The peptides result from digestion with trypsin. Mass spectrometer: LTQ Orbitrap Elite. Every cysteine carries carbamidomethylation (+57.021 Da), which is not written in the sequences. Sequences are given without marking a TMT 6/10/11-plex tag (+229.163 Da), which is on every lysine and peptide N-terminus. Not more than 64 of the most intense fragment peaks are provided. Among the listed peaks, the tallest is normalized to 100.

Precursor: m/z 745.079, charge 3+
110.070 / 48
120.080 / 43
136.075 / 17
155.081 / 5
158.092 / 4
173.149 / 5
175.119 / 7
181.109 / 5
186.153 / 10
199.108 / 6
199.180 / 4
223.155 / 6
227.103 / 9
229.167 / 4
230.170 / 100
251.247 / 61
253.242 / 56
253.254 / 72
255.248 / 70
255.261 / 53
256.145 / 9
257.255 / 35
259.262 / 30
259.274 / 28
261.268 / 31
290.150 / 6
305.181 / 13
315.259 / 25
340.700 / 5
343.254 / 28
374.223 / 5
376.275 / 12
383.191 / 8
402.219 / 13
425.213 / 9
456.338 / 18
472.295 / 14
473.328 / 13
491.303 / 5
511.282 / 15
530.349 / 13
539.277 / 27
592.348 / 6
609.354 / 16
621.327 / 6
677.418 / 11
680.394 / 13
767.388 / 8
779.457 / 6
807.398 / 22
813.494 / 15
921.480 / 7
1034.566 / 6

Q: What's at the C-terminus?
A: Lysine, i.e. K.

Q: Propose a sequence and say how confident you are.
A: LEHAVQTFPEFLTDK 0.99

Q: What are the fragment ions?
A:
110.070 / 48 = imm(H)
120.080 / 43 = imm(F)
136.075 / 17 = ?
155.081 / 5 = ?
158.092 / 4 = ?
173.149 / 5 = ?
175.119 / 7 = ?
181.109 / 5 = ?
186.153 / 10 = ?
199.108 / 6 = ?
199.180 / 4 = ?
223.155 / 6 = ?
227.103 / 9 = ?
229.167 / 4 = ?
230.170 / 100 = cleaved tag
251.247 / 61 = ?
253.242 / 56 = ?
253.254 / 72 = ?
255.248 / 70 = ?
255.261 / 53 = ?
256.145 / 9 = ?
257.255 / 35 = ?
259.262 / 30 = ?
259.274 / 28 = ?
261.268 / 31 = ?
290.150 / 6 = ?
305.181 / 13 = b3++
315.259 / 25 = a1
340.700 / 5 = b4++
343.254 / 28 = b1
374.223 / 5 = ?
376.275 / 12 = y1
383.191 / 8 = ?
402.219 / 13 = ?
425.213 / 9 = ?
456.338 / 18 = ?
472.295 / 14 = b2
473.328 / 13 = ?
491.303 / 5 = y2
511.282 / 15 = ?
530.349 / 13 = ?
539.277 / 27 = ?
592.348 / 6 = y3
609.354 / 16 = b3
621.327 / 6 = ?
677.418 / 11 = ?
680.394 / 13 = b4
767.388 / 8 = ?
779.457 / 6 = b5
807.398 / 22 = ?
813.494 / 15 = ?
921.480 / 7 = ?
1034.566 / 6 = ?

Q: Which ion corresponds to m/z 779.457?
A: The ion b5 accounts for m/z 779.457: the first 5 residues (LEHAV), charge 1+.

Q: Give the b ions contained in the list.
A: b1, b2, b3, b4 and b5.

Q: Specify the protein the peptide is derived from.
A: E3 ubiquitin-protein ligase EDD1 (MGAL_10B092043, A0A8B6BGW5), residues 459 to 473.